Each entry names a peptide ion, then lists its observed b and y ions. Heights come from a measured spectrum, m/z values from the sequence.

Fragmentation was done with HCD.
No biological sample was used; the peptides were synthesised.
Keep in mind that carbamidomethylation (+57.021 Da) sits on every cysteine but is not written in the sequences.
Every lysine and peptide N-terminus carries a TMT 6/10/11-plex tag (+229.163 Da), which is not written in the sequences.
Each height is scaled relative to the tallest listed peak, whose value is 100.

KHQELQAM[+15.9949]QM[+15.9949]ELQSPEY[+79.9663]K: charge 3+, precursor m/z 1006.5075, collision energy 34
<peaks>
m/z = 362.747; abundance = 4.0; ann = b2++
m/z = 376.276; abundance = 20.0; ann = y1
m/z = 423.204; abundance = 23.0; ann = y4++
m/z = 426.776; abundance = 6.0; ann = b3++
m/z = 466.720; abundance = 4.0; ann = y5++
m/z = 491.298; abundance = 25.0; ann = b4++
m/z = 547.840; abundance = 22.0; ann = b5++
m/z = 587.428; abundance = 14.0; ann = b1
m/z = 611.869; abundance = 54.0; ann = b6++
m/z = 619.305; abundance = 18.0; ann = y2
m/z = 647.388; abundance = 44.0; ann = b7++
m/z = 720.905; abundance = 23.0; ann = b8++
m/z = 724.487; abundance = 9.0; ann = b2
m/z = 748.348; abundance = 6.0; ann = y3
m/z = 784.935; abundance = 24.0; ann = b9++
m/z = 845.401; abundance = 100.0; ann = y4
m/z = 858.452; abundance = 12.0; ann = b10++
m/z = 922.974; abundance = 19.0; ann = b11++
m/z = 932.433; abundance = 64.0; ann = y5
m/z = 979.516; abundance = 30.0; ann = b12++
m/z = 981.588; abundance = 11.0; ann = b4
m/z = 1094.672; abundance = 8.0; ann = b5
m/z = 1173.575; abundance = 8.0; ann = y7
m/z = 1222.731; abundance = 10.0; ann = b6
m/z = 1293.768; abundance = 8.0; ann = b7
m/z = 1302.618; abundance = 2.0; ann = y8
m/z = 1449.653; abundance = 2.0; ann = y9
</peaks>

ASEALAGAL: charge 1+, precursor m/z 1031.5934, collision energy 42
<peaks>
m/z = 132.102; abundance = 2.0; ann = y1
m/z = 301.207; abundance = 31.0; ann = b1
m/z = 388.239; abundance = 29.0; ann = b2
m/z = 517.282; abundance = 100.0; ann = b3
m/z = 588.319; abundance = 64.0; ann = b4
m/z = 701.403; abundance = 17.0; ann = b5
m/z = 772.440; abundance = 6.0; ann = b6
m/z = 829.462; abundance = 4.0; ann = b7
</peaks>

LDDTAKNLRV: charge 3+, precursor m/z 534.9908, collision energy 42
<peaks>
m/z = 118.086; abundance = 3.2; ann = y1
m/z = 274.187; abundance = 5.4; ann = y2
m/z = 343.254; abundance = 21.5; ann = b1
m/z = 387.271; abundance = 6.5; ann = y3
m/z = 458.281; abundance = 54.8; ann = b2
m/z = 465.308; abundance = 5.4; ann = y6++
m/z = 501.314; abundance = 18.3; ann = y4
m/z = 515.832; abundance = 54.8; ann = y7++
m/z = 551.829; abundance = 64.5; ann = b6++
m/z = 573.308; abundance = 100.0; ann = b3
m/z = 608.851; abundance = 75.3; ann = b7++
m/z = 630.859; abundance = 11.8; ann = y9++
m/z = 665.393; abundance = 32.3; ann = b8++
m/z = 745.393; abundance = 9.7; ann = b5
</peaks>

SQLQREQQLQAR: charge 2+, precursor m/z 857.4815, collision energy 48
<peaks>
m/z = 175.119; abundance = 100.0; ann = y1
m/z = 246.156; abundance = 23.0; ann = y2
m/z = 317.202; abundance = 66.0; ann = b1
m/z = 374.215; abundance = 14.0; ann = y3
m/z = 445.261; abundance = 97.0; ann = b2
m/z = 486.277; abundance = 5.0; ann = b6++
m/z = 487.299; abundance = 12.0; ann = y4
m/z = 550.307; abundance = 14.0; ann = b7++
m/z = 558.345; abundance = 60.0; ann = b3
m/z = 614.336; abundance = 19.0; ann = b8++
m/z = 615.357; abundance = 9.0; ann = y5
m/z = 670.878; abundance = 8.0; ann = b9++
m/z = 686.403; abundance = 49.0; ann = b4
m/z = 734.907; abundance = 4.0; ann = b10++
m/z = 743.416; abundance = 17.0; ann = y6
m/z = 872.458; abundance = 12.0; ann = y7
m/z = 971.547; abundance = 11.0; ann = b6
m/z = 1099.606; abundance = 6.0; ann = b7
</peaks>

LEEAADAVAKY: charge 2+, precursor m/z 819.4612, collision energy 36
<peaks>
m/z = 343.254; abundance = 68.0; ann = b1
m/z = 472.297; abundance = 64.0; ann = b2
m/z = 539.339; abundance = 47.0; ann = y2
m/z = 601.339; abundance = 63.0; ann = b3
m/z = 610.376; abundance = 63.0; ann = y3
m/z = 672.377; abundance = 44.0; ann = b4
m/z = 709.445; abundance = 19.0; ann = y4
m/z = 728.924; abundance = 29.0; ann = b10++
m/z = 743.414; abundance = 22.0; ann = b5
m/z = 780.482; abundance = 57.0; ann = y5
m/z = 858.441; abundance = 100.0; ann = b6
m/z = 895.509; abundance = 15.0; ann = y6
m/z = 929.478; abundance = 50.0; ann = b7
m/z = 966.546; abundance = 15.0; ann = y7
m/z = 1028.546; abundance = 31.0; ann = b8
m/z = 1037.583; abundance = 13.0; ann = y8
m/z = 1099.583; abundance = 18.0; ann = b9
m/z = 1166.625; abundance = 10.0; ann = y9
m/z = 1295.668; abundance = 10.0; ann = y10
</peaks>

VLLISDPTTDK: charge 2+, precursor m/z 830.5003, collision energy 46
<peaks>
m/z = 329.239; abundance = 100.0; ann = b1
m/z = 376.276; abundance = 40.0; ann = y1
m/z = 442.323; abundance = 82.0; ann = b2
m/z = 491.303; abundance = 7.0; ann = y2
m/z = 555.407; abundance = 34.0; ann = b3
m/z = 592.350; abundance = 7.0; ann = y3
m/z = 668.491; abundance = 5.0; ann = b4
m/z = 693.398; abundance = 4.0; ann = y4
m/z = 755.523; abundance = 2.0; ann = b5
m/z = 790.451; abundance = 16.0; ann = y5
m/z = 870.550; abundance = 4.0; ann = b6
</peaks>

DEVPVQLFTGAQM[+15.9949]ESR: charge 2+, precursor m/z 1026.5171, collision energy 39
<peaks>
m/z = 175.119; abundance = 9.0; ann = y1
m/z = 262.151; abundance = 14.0; ann = y2
m/z = 345.197; abundance = 42.0; ann = b1
m/z = 391.194; abundance = 5.0; ann = y3
m/z = 474.240; abundance = 100.0; ann = b2
m/z = 573.308; abundance = 38.0; ann = b3
m/z = 670.361; abundance = 6.0; ann = b4
m/z = 769.429; abundance = 10.0; ann = b5
m/z = 897.488; abundance = 10.0; ann = b6
m/z = 1010.572; abundance = 4.0; ann = b7
m/z = 1157.640; abundance = 2.0; ann = b8
m/z = 1514.805; abundance = 3.0; ann = b12
</peaks>

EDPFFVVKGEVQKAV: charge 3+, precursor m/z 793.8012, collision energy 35
<peaks>
m/z = 359.213; abundance = 14.0; ann = b1
m/z = 474.240; abundance = 100.0; ann = b2
m/z = 546.381; abundance = 8.0; ann = y3
m/z = 658.919; abundance = 10.0; ann = y8++
m/z = 674.440; abundance = 9.0; ann = y4
m/z = 708.453; abundance = 8.0; ann = y9++
m/z = 710.916; abundance = 15.0; ann = b8++
m/z = 718.361; abundance = 6.0; ann = b4
m/z = 739.426; abundance = 5.0; ann = b9++
m/z = 757.987; abundance = 8.0; ann = y10++
m/z = 773.508; abundance = 7.0; ann = y5
m/z = 803.948; abundance = 12.0; ann = b10++
m/z = 831.521; abundance = 5.0; ann = y11++
m/z = 853.482; abundance = 5.0; ann = b11++
m/z = 865.429; abundance = 10.0; ann = b5
m/z = 902.551; abundance = 2.0; ann = y6
m/z = 917.511; abundance = 4.0; ann = b12++
m/z = 953.582; abundance = 58.0; ann = y13++
m/z = 959.572; abundance = 16.0; ann = y7
m/z = 964.498; abundance = 9.0; ann = b6
m/z = 1011.095; abundance = 6.0; ann = y14++
m/z = 1063.566; abundance = 5.0; ann = b7
m/z = 1316.830; abundance = 4.0; ann = y8
m/z = 1415.899; abundance = 4.0; ann = y9
</peaks>